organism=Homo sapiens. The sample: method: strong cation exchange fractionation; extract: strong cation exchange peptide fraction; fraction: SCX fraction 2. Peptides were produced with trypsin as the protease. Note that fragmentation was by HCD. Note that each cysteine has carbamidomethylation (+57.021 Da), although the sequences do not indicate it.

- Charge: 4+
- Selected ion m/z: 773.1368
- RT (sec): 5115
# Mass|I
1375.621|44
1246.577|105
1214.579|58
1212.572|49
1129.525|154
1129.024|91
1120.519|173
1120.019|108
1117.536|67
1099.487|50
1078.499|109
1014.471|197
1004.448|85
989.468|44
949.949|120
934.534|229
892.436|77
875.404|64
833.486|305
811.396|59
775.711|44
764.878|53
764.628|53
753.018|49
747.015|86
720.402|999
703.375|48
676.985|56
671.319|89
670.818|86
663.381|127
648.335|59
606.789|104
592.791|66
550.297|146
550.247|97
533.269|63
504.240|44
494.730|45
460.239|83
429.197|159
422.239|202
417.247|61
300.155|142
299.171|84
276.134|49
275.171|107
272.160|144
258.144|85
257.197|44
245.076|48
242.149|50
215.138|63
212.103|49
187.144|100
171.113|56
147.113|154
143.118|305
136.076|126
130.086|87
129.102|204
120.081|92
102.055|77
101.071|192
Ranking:
- KKDFEYCQLQSKVEDEQTLGLQFQK, probability 99%
Error: +0.2 ppm | Matched intensity: 81% | Backbone bonds with an ion: 17 of 24 | Measured neutral mass: 3088.518 Da | Order not fixed by the main ion series: D3-E5, C7-Q8, S11-E14
Marked peaks:
147.11,y1
275.17,y2
422.24,y3
550.30,y4
663.38,y5
720.40,y6
833.49,y7
417.25,y7^2
934.53,y8
257.20,b2
129.10,b2^2
648.34,b5
811.40,b6
1099.49,b8
550.25,b8^2
1212.57,b9
606.79,b9^2
670.82,b10^2
892.44,b14^2
949.95,b15^2
1014.47,b16^2
1078.50,b17^2
1129.02,b18^2
753.02,b18^3
130.09,y1-NH3
258.14,y2-NH3
533.27,y4-NH3
703.38,y6-NH3
1120.02,b18-H2O^2
1120.52,b18-NH3^2
143.12,internal LG-CO
171.11,internal LG
187.14,internal TL-CO
215.14,internal TL
242.15,internal QL
245.08,internal ED
272.16,internal TLG
276.13,internal QF
299.17,internal GLQ
101.07,immonium Q
102.06,immonium E
120.08,immonium F
136.08,immonium Y
671.32,b10^2 13C
1129.53,b18^2 13C